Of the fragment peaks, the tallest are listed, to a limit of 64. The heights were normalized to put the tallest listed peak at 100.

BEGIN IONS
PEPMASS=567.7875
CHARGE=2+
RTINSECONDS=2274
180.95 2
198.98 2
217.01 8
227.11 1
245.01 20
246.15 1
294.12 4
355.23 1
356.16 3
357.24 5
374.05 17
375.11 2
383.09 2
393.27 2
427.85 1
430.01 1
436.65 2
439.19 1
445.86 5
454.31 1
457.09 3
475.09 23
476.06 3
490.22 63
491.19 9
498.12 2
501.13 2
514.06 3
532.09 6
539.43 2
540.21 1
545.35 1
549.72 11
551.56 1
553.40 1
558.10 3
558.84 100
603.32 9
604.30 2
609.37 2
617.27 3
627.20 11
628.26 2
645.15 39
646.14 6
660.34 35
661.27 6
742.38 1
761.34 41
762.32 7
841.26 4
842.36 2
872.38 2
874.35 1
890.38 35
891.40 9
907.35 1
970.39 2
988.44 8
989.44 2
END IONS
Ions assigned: precursor-H2O(2+) at 558.84; y4 at 490.22; y7 at 761.34; b6 at 645.15; y6 at 660.34; y8 at 890.38; b4 at 475.09; b2 at 245.01; b3 at 374.05; b6-H2O at 627.20; y4 13C at 491.19; y5 at 603.32; y8 13C at 891.40; a2 at 217.01; b9 at 988.44; y7 13C at 762.32; y6 13C at 661.27; b6 13C at 646.14; b5 at 532.09; y8(2+) at 445.86; b8 at 841.26; y2 at 294.12; b5-H2O at 514.06; b4-H2O at 457.09; b4 13C at 476.06; a6 at 617.27; b3-H2O at 356.16; b9 13C at 989.44; y5 13C at 604.30; y8-H2O(2+) at 436.65; b6-H2O 13C at 628.26; b8 13C at 842.36
Peptide matches:
1. DEETGLPVFK [very high]
Mods: none; Molecular formula: C51H79N11O18; Calculated monoisotopic mass: 1133.5605 Da; Precursor error: -0.0 ppm; Backbone bonds with an ion: 7 of 9; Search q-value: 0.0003; Observed mass: 1133.560 Da; Order taken from the database: D1-E2, P7-V8

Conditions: Synthetic tryptic peptides representing human proteins were made in pools of about 1,000 peptides and measured by LC-MS/MS. Runs differ by peptide pool and by fragmentation method (HCD, CID, ETD, EThCD), to build a spectral library for deep-learning spectrum prediction. Experimental condition: run type: standard; material: synthetic tryptic peptide pool. Data were collected with CID fragmentation on Orbitrap Fusion ETD. Low-resolution MS/MS; allow 0.5 m/z on fragment masses. The peptides are synthetic standards.